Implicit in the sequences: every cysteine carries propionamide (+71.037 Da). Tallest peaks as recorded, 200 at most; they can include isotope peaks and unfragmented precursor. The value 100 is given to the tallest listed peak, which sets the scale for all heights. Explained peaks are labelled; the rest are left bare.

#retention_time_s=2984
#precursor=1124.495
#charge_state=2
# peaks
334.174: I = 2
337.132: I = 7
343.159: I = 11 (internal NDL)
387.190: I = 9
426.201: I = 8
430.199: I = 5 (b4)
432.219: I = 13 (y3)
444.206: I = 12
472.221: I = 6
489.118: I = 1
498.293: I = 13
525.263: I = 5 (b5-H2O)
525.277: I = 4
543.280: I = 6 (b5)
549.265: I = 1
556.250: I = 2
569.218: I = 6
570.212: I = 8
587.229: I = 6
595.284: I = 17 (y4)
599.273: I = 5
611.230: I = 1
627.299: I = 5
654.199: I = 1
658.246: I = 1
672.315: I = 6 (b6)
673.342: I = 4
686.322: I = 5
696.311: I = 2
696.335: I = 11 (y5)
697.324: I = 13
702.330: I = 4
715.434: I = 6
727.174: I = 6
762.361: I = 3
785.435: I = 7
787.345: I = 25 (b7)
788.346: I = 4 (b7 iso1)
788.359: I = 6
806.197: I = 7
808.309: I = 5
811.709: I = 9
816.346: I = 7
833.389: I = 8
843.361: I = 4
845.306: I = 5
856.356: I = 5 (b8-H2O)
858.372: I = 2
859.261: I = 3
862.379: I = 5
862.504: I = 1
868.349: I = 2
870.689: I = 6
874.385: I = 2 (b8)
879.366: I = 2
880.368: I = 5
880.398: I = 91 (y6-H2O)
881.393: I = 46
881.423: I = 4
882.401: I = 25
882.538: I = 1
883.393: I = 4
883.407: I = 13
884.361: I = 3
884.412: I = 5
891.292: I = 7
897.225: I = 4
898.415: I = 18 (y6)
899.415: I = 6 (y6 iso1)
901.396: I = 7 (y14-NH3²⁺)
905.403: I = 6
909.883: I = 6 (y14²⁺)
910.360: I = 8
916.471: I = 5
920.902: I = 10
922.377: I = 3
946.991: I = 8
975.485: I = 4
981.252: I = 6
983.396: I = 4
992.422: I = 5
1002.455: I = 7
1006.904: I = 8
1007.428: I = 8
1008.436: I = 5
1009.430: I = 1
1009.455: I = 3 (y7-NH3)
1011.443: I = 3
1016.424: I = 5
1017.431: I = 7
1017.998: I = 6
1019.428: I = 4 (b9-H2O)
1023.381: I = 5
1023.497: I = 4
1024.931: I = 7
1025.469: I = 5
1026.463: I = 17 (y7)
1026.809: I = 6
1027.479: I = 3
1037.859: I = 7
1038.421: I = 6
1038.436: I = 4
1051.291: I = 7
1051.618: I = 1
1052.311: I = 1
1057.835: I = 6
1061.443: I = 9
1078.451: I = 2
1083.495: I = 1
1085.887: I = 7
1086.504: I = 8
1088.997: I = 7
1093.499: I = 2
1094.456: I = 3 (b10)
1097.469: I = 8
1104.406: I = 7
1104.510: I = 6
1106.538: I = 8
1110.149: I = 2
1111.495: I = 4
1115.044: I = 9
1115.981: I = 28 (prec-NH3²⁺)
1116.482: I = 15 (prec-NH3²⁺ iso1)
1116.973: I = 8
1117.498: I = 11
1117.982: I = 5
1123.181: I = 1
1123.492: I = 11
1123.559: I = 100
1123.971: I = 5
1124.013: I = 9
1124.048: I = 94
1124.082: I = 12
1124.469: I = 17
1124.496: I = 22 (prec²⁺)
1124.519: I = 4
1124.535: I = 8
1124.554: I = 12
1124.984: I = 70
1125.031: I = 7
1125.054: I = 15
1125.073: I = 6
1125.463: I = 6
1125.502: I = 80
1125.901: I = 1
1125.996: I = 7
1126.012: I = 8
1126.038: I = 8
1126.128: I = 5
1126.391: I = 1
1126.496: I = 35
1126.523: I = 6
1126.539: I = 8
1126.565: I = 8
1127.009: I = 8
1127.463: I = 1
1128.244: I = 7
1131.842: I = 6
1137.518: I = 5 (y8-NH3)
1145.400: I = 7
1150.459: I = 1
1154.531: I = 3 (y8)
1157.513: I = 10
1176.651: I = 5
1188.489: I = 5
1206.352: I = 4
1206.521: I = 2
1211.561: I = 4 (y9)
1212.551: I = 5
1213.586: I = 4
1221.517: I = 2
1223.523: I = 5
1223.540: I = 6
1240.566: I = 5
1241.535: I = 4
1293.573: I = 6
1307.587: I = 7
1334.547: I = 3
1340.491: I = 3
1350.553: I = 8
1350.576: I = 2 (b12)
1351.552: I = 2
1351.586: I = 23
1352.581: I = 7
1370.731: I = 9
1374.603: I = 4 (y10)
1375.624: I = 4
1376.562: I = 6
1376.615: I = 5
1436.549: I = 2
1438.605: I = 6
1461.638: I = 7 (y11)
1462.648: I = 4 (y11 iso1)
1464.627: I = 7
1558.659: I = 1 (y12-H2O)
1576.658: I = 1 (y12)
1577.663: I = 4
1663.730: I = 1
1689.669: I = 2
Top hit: TVNDLEDSYGQQW(+15.99)TYEQR
Confidence: strong
Modifications: oxidation on W13; Share of listed intensity explained: 21%; Bonds covered: 12 of 17; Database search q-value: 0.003; Protein: Sodium/potassium-transporting ATPase subunit alpha-3 (ATP1A3, P13637); Location: 884-901; Species: Homo sapiens; Precursor neutral mass: 2246.975 Da

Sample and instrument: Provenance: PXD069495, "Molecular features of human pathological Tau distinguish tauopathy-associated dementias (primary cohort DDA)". The sample analysed here came from Homo sapiens. Recorded for this sample: material: cerebral cortex; clinical group: chronic traumatic encephalopathy; extract: sarkosyl-insoluble fraction. The enzyme used for digestion was trypsin. Mass spectrometer used: timsTOF Pro.